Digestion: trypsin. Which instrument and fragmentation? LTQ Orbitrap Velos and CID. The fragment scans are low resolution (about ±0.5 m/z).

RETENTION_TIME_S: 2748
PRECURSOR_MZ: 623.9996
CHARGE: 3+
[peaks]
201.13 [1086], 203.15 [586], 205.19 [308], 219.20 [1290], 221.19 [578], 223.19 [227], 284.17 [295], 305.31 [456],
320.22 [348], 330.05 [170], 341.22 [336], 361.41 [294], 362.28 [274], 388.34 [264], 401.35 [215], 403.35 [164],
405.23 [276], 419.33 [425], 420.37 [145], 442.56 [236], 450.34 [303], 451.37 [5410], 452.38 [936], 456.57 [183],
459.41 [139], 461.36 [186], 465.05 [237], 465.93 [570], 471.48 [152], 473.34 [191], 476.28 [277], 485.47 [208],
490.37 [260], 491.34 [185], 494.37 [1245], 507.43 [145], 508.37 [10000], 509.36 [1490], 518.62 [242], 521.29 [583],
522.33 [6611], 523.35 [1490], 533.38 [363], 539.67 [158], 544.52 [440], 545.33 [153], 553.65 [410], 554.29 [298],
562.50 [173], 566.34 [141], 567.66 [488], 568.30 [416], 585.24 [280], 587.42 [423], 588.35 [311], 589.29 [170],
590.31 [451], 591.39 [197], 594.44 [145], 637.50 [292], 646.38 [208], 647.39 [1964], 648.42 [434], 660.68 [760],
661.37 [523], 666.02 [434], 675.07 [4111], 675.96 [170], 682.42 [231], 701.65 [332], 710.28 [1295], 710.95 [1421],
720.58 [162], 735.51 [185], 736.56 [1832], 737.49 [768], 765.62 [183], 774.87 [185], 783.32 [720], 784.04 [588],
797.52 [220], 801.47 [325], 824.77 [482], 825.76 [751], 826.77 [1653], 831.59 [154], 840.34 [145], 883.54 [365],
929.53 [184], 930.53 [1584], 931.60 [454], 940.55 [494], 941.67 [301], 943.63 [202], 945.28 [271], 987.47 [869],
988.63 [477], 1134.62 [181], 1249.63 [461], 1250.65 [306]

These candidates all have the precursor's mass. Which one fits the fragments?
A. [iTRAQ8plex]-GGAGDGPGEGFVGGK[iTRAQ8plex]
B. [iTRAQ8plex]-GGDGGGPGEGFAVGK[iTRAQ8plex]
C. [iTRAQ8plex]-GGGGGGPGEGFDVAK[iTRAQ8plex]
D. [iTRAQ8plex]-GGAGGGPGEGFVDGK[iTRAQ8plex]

Option C, [iTRAQ8plex]-GGGGGGPGEGFDVAK[iTRAQ8plex]. Matched fragment ions of the b and y series: 5 for A, 8 for B, 17 for C and 7 for D.

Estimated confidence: firm
Peak labels: 451.37 = y1; 522.33 = y2; 736.56 = y4; 883.54 = y5; 940.55 = y6; 419.33 = b2; 476.28 = b3; 533.38 = b4; 590.31 = b5; 647.39 = b6; 801.47 = b8; 930.53 = b9; 987.47 = b10; 494.37 = b10^2+; 1134.62 = b11; 1249.63 = b12; 675.07 = b13^2+; 710.28 = b14^2+; 420.37 = b2 M+1; 452.38 = y1 M+1; 523.35 = y2 M+1; 591.39 = b5 M+1; 648.42 = b6 M+1; 737.49 = y4 M+1; 931.60 = b9 M+1; 941.67 = y6 M+1; 988.63 = b10 M+1; 1250.65 = b12 M+1